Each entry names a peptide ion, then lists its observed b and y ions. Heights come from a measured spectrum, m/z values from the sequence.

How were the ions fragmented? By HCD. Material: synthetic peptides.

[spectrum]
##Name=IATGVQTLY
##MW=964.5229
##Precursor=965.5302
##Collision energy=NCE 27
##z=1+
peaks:
182.081 [15](y1) 185.128 [6](b2) 286.176 [10](b3)
295.165 [24](y2) 343.198 [52](b4) 396.213 [6](y3)
442.266 [87](b5) 524.271 [73](y4) 570.325 [77](b6)
623.340 [5](y5) 671.372 [100](b7) 781.409 [29](y7)
784.456 [65](b8) 852.446 [6](y8)

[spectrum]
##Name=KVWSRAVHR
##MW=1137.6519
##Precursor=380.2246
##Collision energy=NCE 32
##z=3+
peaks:
175.119 [46](y1) 312.178 [6](y2) 319.696 [2](y5^2)
363.212 [9](y6^2) 411.246 [3](y3) 456.252 [82](y7^2)
482.283 [10](y4) 505.786 [100](y8^2)

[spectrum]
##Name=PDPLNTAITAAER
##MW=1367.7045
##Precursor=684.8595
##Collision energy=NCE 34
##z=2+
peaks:
175.119 [20](y1) 213.087 [68](b2) 304.162 [4](y2)
310.140 [22](b3) 375.199 [7](y3) 423.224 [10](b4)
446.236 [13](y4) 537.267 [5](b5) 547.283 [45](y5)
578.820 [43](y11^2) 636.333 [2](y12^2) 638.314 [2](b6)
660.367 [49](y6) 709.352 [2](b7) 731.405 [54](y7)
832.452 [53](y8) 946.495 [100](y9) 1059.579 [25](y10)
1156.632 [42](y11) 1271.659 [8](y12)

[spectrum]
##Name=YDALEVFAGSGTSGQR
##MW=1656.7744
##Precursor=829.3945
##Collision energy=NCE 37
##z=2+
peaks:
175.119 [19](y1) 279.098 [94](b2) 303.178 [3](y2)
350.135 [74](b3) 360.199 [5](y3) 447.231 [9](y4)
463.219 [7](b4) 548.279 [4](y5) 592.261 [6](b5)
605.300 [15](y6) 691.330 [1](b6) 692.332 [14](y7)
749.354 [62](y8) 820.391 [61](y9) 967.459 [100](y10)
1066.528 [50](y11) 1195.570 [37](y12) 1308.654 [7](y13)
1379.691 [2](y14)

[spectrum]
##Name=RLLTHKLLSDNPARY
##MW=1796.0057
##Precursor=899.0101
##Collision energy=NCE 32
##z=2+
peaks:
182.081 [2](y1) 270.192 [2](b2) 338.182 [3](y2)
383.277 [2](b3) 484.324 [4](b4) 506.272 [14](y4)
620.315 [100](y5) 646.378 [6](b11^2) 694.904 [2](b12^2)
730.423 [3](b13^2) 735.342 [4](y6) 749.478 [5](b6)
808.473 [22](b14^2) 822.374 [3](y7) 862.562 [4](b7)
935.458 [6](y8) 975.646 [4](b8) 1048.542 [8](y9)
1176.637 [7](y10) 1177.705 [69](b10) 1291.748 [10](b11)
1313.696 [6](y11) 1459.838 [3](b13) 1527.828 [2](y13)
1640.912 [4](y14)

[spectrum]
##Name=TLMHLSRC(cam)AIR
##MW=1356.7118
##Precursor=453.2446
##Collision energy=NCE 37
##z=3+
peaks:
175.119 [45](y1) 215.139 [19](b2) 288.203 [4](y2)
338.190 [25](y5^2) 359.240 [3](y3) 381.706 [13](y6^2)
438.248 [39](y7^2) 506.777 [72](y8^2) 519.271 [8](y4)
572.297 [100](y9^2) 628.839 [14](y10^2) 762.404 [2](y6)
875.488 [1](y7)

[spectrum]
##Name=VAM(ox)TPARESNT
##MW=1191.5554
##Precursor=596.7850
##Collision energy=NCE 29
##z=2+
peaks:
120.066 [6](y1) 171.113 [21](b2) 234.108 [5](y2)
318.148 [26](b3) 387.691 [6](y7^2) 419.196 [16](b4)
438.215 [4](y8^2) 480.234 [5](b9^2) 511.732 [15](y9^2)
537.256 [5](b10^2) 547.251 [6](y10^2) 606.284 [5](y5)
677.321 [4](y6) 743.387 [2](b7) 774.374 [100](y7)
872.429 [4](b8) 875.422 [57](y8) 959.461 [8](b9)
1022.457 [17](y9) 1073.504 [5](b10) 1093.494 [9](y10)

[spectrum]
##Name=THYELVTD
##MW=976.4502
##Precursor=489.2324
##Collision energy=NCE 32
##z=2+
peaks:
134.045 [42](y1) 235.092 [100](y2) 239.114 [58](b2)
372.190 [3](b6^2) 402.177 [33](b3) 422.714 [4](b7^2)
531.220 [74](b4) 644.304 [82](b5) 743.372 [26](b6)

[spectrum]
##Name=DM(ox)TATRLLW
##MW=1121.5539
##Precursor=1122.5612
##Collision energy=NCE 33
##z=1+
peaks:
205.097 [6](y1) 263.070 [10](b2) 364.117 [13](b3)
435.154 [10](b4) 536.202 [3](b5) 587.366 [39](y4)
688.414 [13](y5) 692.303 [19](b6) 759.451 [100](y6)
805.387 [10](b7) 860.499 [29](y7) 918.471 [13](b8)
1007.534 [65](y8)

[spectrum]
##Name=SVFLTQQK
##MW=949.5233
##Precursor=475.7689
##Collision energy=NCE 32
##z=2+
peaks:
147.113 [15](y1) 187.108 [45](b2) 275.171 [17](y2)
334.176 [10](b3) 382.719 [2](y6^2) 403.230 [8](y3)
504.278 [66](y4) 617.362 [42](y5) 764.430 [100](y6)

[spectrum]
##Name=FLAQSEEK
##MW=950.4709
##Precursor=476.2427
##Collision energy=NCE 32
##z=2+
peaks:
147.113 [6](y1) 261.160 [28](b2) 276.155 [11](y2)
332.197 [2](b3) 405.198 [6](y3) 492.230 [27](y4)
620.289 [11](y5) 691.326 [100](y6) 804.410 [17](y7)

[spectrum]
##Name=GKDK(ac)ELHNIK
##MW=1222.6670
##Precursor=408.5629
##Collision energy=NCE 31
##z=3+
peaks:
147.113 [68](y1) 186.124 [44](b2) 256.153 [42](y4^2)
260.197 [22](y2) 300.653 [3](b5^2) 301.151 [17](b3)
312.695 [31](y5^2) 374.240 [71](y3) 377.216 [2](y6^2)
425.725 [51](b7^2) 462.269 [40](y7^2) 471.256 [28](b4)
482.746 [85](b8^2) 511.299 [100](y4) 519.783 [83](y8^2)
539.288 [8](b9^2) 583.830 [2](y9^2) 600.299 [33](b5)
624.383 [41](y5) 713.383 [25](b6) 753.425 [42](y6)
850.442 [10](b7) 964.485 [4](b8)

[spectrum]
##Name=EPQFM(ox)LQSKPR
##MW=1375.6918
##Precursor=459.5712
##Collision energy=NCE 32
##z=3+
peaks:
175.119 [18](y1) 244.153 [6](y4^2) 272.172 [72](y2)
308.182 [11](y5^2) 364.724 [33](y6^2) 400.267 [16](y3)
438.242 [50](y7^2) 487.299 [100](y4) 511.776 [50](y8^2)
575.805 [9](y9^2) 615.357 [67](y5) 624.332 [3](y10^2)
728.441 [63](y6) 875.477 [9](y7)